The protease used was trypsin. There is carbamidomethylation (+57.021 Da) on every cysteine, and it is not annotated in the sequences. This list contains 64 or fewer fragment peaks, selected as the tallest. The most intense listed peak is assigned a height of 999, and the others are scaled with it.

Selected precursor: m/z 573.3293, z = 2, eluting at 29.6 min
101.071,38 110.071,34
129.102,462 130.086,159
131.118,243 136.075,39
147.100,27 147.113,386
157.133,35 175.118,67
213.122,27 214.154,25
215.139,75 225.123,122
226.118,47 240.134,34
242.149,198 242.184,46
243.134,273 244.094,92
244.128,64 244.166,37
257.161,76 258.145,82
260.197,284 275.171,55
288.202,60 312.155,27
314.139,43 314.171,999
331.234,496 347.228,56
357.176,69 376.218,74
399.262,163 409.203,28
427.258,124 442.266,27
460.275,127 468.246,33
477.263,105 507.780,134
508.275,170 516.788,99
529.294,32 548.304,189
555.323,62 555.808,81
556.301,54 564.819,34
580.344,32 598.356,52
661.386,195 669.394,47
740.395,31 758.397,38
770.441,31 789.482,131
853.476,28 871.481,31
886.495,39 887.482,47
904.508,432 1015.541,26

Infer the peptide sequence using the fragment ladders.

The precursor ion at m/z 573.3293 carries charge 2+, so its neutral mass is 1144.644 Da.

In the y series, reading runs from the C-terminus and begins at water plus a proton (19.018):
y1 147.113: +128.095 = K
y2 275.171: +128.058 = Q
y3 376.218: +101.047 = T
y4 477.263: +101.045 = T
y5 548.304: +71.041 = A
y6 661.386: +113.082 = L/I
y7 789.482: +128.096 = K
y8 904.508: +115.026 = D
Beyond the last y ion, up to the whole peptide (MH+): 241.14 = perhaps L/I + Q (order unknown)

b ladder from the N-terminus, baseline proton = 1.007:
b2 242.149: +241.142 = perhaps L/I + Q (order unknown)
b3 357.176: +115.027 = D
b5 598.356: +241.180 = perhaps K + L/I (order unknown)
b6 669.394: +71.038 = A
b7 770.441: +101.047 = T
b8 871.481: +101.040 = T
Remaining mass between the last b ion and MH+ - H2O: 256.16 = perhaps K + Q (order unknown)

Putting the steps together: <241.142>DKLATTQK. This is not a full sequence. Each L may be isoleucine.

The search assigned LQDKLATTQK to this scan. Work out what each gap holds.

241.142: LQ, 241.143 by calculation
Its calculated mass is 1144.645 Da, and the precursor gives 1144.644.

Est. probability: 99%
Fragment matches: 101.07 = Imm-Q, 129.10 = y_1-H2O, 130.09 = y_1-NH3, 147.11 = y_1, 214.15 = a_2, 225.12 = b_2-NH3, 242.15 = b_2, 242.18 = internal-KL, 244.09 = internal-QD, 244.13 = internal-DK, 257.16 = y_2-H2O, 258.15 = y_2-NH3, 275.17 = y_2, 357.18 = b_3, 376.22 = y_3, 468.25 = b_4-NH3, 477.26 = y_4, 507.78 = y_9-H2O++, 508.28 = y_9-NH3++, 516.79 = y_9++, 548.30 = y_5, 564.82 = precursor-NH3++, 580.34 = b_5-H2O, 598.36 = b_5, 661.39 = y_6, 669.39 = b_6, 770.44 = b_7, 789.48 = y_7, 853.48 = b_8-H2O, 871.48 = b_8, 886.50 = y_8-H2O, 887.48 = y_8-NH3, 904.51 = y_8, 1015.54 = y_9-NH3